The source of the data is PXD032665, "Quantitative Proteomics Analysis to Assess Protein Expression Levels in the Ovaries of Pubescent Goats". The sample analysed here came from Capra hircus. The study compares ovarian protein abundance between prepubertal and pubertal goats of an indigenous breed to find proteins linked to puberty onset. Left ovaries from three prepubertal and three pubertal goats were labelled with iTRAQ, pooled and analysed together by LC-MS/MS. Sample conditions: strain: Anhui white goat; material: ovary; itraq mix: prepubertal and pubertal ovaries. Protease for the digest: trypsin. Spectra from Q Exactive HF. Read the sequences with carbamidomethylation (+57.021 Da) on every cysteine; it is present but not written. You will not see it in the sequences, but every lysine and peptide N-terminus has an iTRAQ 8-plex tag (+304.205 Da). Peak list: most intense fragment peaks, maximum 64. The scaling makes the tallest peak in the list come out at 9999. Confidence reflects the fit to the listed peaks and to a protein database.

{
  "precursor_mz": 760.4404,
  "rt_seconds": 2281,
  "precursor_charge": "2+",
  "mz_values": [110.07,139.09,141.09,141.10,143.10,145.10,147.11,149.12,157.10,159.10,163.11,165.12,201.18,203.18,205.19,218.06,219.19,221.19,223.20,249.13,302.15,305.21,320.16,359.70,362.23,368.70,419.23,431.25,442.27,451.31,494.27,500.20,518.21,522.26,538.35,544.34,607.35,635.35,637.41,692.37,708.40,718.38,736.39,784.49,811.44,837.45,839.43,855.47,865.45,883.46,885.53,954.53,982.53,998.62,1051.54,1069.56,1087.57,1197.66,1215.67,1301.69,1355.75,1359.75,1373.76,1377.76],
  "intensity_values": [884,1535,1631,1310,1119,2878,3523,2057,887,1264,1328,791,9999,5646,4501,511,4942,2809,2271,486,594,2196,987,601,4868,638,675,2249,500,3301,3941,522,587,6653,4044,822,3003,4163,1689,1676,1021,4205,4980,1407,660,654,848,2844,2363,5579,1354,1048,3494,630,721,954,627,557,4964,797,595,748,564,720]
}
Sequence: GCLTFVSK
Certainty: very high
Other candidates: none found
Precursor mass error: -1.8 ppm | Bond coverage: 7 of 7 | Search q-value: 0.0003 | Measured neutral mass: 1518.866 Da
Explained peaks: y(1) at 451.31 | y(2) at 538.35 | y(3) at 637.41 | y(4) at 784.49 | y(5) at 885.53 | y(6) at 998.62 | b(1) at 362.23 | b(2) at 522.26 | b(3) at 635.35 | b(4) at 736.39 | b(5) at 883.46 | b(6) at 982.53 | b(7) at 1069.56 | b(4)-H2O at 718.38 | b(5)-H2O at 865.45 | b(7)-H2O at 1051.54 | a(2) at 494.27 | a(3) at 607.35 | a(4) at 708.40 | a(5) at 855.47 | a(6) at 954.53 | whole tag at 305.21